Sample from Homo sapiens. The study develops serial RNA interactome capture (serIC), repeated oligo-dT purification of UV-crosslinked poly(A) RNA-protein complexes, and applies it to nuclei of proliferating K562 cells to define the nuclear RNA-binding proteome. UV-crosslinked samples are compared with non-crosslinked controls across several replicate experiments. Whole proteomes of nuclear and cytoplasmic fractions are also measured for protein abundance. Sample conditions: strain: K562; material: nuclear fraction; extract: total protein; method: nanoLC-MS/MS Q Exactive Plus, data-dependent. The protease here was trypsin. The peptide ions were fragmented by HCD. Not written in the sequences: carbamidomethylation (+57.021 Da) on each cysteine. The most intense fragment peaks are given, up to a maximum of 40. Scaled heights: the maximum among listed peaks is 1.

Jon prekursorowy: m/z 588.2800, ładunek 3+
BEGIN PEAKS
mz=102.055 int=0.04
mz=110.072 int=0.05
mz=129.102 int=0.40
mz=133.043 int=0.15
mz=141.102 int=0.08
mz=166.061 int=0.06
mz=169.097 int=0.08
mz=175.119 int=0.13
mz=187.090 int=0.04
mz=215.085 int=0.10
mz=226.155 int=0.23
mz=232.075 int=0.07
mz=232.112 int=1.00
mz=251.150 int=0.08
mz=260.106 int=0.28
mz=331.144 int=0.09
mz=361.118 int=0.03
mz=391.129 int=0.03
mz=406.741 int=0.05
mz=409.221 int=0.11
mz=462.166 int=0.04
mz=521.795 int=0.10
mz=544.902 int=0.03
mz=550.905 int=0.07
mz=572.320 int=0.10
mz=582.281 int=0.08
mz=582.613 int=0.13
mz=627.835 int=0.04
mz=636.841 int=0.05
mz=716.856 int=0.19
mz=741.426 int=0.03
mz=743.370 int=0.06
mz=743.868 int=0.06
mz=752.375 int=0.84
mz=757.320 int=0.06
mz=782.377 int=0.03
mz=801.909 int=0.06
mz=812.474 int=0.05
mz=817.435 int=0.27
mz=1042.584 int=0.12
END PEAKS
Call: CVACETPKPGTCVKR
Confidence in the match: 0.90
Modified residues: only the fixed ones; Calculated mass: 1761.8324 Da; Mass error: -8.1 ppm; Share of listed intensity explained: 78%; Backbone bonds with an ion: 8 of 14; Species: Homo sapiens
Interpreted peaks:
BEGIN PEAKS
mz=102.055 int=0.04 (E immonium)
mz=110.072 int=0.05 (?)
mz=129.102 int=0.40 (?)
mz=133.043 int=0.15 (a1+)
mz=141.102 int=0.08 (?)
mz=166.061 int=0.06 (?)
mz=169.097 int=0.08 (?)
mz=175.119 int=0.13 (y1+)
mz=187.090 int=0.04 (?)
mz=215.085 int=0.10 (?)
mz=226.155 int=0.23 (internal PK)
mz=232.075 int=0.07 (internal AC)
mz=232.112 int=1.00 (a2+)
mz=251.150 int=0.08 (?)
mz=260.106 int=0.28 (b2+)
mz=331.144 int=0.09 (b3+)
mz=361.118 int=0.03 (internal ACE)
mz=391.129 int=0.03 (internal CET)
mz=406.741 int=0.05 (?)
mz=409.221 int=0.11 (y7++)
mz=462.166 int=0.04 (internal ACET)
mz=521.795 int=0.10 (y9++)
mz=544.902 int=0.03 (?)
mz=550.905 int=0.07 (?)
mz=572.320 int=0.10 (y10++)
mz=582.281 int=0.08 (precursor-H2O+++)
mz=582.613 int=0.13 (precursor-NH3+++)
mz=627.835 int=0.04 (y11-H2O++)
mz=636.841 int=0.05 (y11++)
mz=716.856 int=0.19 (y12++)
mz=741.426 int=0.03 (?)
mz=743.370 int=0.06 (y13-H2O++)
mz=743.868 int=0.06 (y13-NH3++)
mz=752.375 int=0.84 (y13++)
mz=757.320 int=0.06 (?)
mz=782.377 int=0.03 (?)
mz=801.909 int=0.06 (y14++)
mz=812.474 int=0.05 (?)
mz=817.435 int=0.27 (y7+)
mz=1042.584 int=0.12 (y9+)
END PEAKS